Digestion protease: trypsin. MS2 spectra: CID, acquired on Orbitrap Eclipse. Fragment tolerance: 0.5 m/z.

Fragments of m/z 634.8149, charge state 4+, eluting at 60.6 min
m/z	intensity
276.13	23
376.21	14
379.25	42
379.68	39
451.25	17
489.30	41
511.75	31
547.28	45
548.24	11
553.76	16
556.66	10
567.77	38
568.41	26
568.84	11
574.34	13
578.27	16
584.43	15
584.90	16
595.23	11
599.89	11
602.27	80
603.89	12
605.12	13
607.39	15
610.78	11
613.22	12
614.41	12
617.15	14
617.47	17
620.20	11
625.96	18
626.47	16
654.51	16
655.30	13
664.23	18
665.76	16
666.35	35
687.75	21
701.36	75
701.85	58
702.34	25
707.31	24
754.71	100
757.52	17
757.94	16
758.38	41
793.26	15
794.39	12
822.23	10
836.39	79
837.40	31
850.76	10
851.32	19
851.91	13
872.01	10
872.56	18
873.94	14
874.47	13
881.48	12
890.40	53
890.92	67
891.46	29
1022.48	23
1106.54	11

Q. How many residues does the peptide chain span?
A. Length: 20 residues.

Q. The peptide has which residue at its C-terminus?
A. R = arginine.

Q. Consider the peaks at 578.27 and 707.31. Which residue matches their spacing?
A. Observed difference: 129.04. Matching residue: glutamate (E). Residue mass: 129.04.

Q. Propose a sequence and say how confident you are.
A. {"(tmtpro)-SDAEEWLASHPDHPLAAETR": 0.99}

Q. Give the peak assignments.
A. y2 = 276.13; y5 = 547.28; y7 = 757.52; y7++ = 379.25; y10 = 1106.54; y10++ = 553.76; y12++ = 665.76; y13++ = 701.36; y14++ = 758.38; y15+++ = 567.77; b3 = 578.27; b4 = 707.31; b5 = 836.39; b6 = 1022.48; b13++ = 890.40; b18+++ = 754.71; b2-H2O = 489.30; b13-H2O++ = 881.48; y5 13C = 548.24; b5 13C = 837.40

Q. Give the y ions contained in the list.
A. y2, y5, y7, y10, y12, y13, y14 and y15.

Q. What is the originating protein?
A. Methyltransferase domain-containing protein (KY5_2294, A0A291Q6T1), residues 180 to 199.

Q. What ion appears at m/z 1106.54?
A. The peak at m/z 1106.54 is assigned to y10, which represents the last 10 residues (PDHPLAAETR), charge 1+.

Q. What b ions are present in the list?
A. b3, b4, b5, b6, b13 and b18.